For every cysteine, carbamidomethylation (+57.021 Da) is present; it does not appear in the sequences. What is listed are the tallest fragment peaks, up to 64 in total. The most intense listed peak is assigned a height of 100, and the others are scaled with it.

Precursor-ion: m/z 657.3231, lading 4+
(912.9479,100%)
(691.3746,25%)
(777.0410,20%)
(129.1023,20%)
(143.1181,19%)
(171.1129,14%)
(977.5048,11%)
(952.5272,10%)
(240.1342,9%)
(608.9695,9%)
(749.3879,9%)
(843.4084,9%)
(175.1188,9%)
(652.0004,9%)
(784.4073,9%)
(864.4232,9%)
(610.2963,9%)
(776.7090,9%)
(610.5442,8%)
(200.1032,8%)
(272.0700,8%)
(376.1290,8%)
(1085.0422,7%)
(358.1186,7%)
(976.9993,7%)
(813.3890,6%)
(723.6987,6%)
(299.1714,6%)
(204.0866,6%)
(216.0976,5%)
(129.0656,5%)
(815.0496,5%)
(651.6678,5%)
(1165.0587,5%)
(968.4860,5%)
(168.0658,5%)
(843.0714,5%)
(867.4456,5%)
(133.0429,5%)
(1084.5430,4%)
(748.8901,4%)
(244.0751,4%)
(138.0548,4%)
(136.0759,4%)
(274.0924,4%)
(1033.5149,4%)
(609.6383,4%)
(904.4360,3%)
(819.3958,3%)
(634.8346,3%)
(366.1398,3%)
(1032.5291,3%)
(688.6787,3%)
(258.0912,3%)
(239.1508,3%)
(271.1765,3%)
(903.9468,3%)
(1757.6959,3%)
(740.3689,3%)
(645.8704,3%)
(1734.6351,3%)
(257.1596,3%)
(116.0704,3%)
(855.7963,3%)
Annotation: 175.1188: y_1 +R | 952.5272: y_8 | 634.8346: y_10^2+ +CR | 691.3746: y_11^2+ +I | 748.8901: y_12^2+ +D | 784.4073: y_13^2+ +A | 864.4232: y_14^2+ +C | 912.9479: y_15^2+ +P | 608.9695: y_15^3+ | 976.9993: y_16^2+ +K | 651.6678: y_16^3+ | 1084.5430: y_18^2+ +SQ | 776.7090: y_19^3+ +C | 819.3958: y_20^3+ +Q | 843.0714: y_21^3+ +A | 171.1129: b_2 +VA | 299.1714: b_3 +Q | 740.3689: y_12-NH3^2+ | 903.9468: y_15-H2O^2+ | 904.4360: y_15-NH3^2+ | 968.4860: y_16-NH3^2+ | 143.1181: a_2 | 271.1765: a_3 | 200.1032: internal-AQ | 216.0976: internal-SQ | 257.1596: internal-QK | 258.0912: internal-PC | 358.1186: internal-QCS-H2O | 376.1290: internal-QCS | 133.0429: Imm-C(cam) | 136.0759: Imm-Y | 652.0004: y_16^3+ iso1 | 777.0410: y_19^3+ iso1 | 843.4084: y_21^3+ iso1 | 977.5048: y_16^2+ iso1 | 1085.0422: y_18^2+ iso1
Sequences that fit:
  VAQCSQKPCADICRPGFTYVLR (high, 99%)
Modifications: only the fixed ones | Elemental formula: C112H180N34O33S3 | Monoisotopic mass: 2625.2614 Da | Error: +0.7 ppm | Bond coverage: 13 of 21 | Precursor neutral mass: 2625.263 Da | Residues whose order the peaks leave open: S5-Q6, C13-R14, P15-L21

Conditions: Digestion enzyme: trypsin. The measurements were made on Q Exactive.